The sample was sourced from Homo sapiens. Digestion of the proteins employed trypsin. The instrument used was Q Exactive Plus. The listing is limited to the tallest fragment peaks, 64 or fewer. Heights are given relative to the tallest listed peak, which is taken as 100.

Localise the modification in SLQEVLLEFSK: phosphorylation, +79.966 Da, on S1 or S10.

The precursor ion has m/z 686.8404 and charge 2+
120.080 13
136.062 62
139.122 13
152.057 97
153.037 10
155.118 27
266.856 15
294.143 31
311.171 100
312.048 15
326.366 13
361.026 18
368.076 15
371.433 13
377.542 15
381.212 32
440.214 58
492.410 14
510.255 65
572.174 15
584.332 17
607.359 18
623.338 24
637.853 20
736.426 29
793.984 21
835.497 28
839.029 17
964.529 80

The peptide is S(ph)LQEVLLEFSK, with the modification on S1. Take y3 at 381.212, y4 at 510.255 and y8 at 964.529: this evidence fits S1 and not S10.

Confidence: confident
Peak identities:
120.08 → imm. F
311.17 → b3-H3PO4
381.21 → y3
440.21 → b4-H3PO4
510.26 → y4
623.34 → y5
637.85 → p-H3PO4++
736.43 → y6
835.50 → y7
964.53 → y8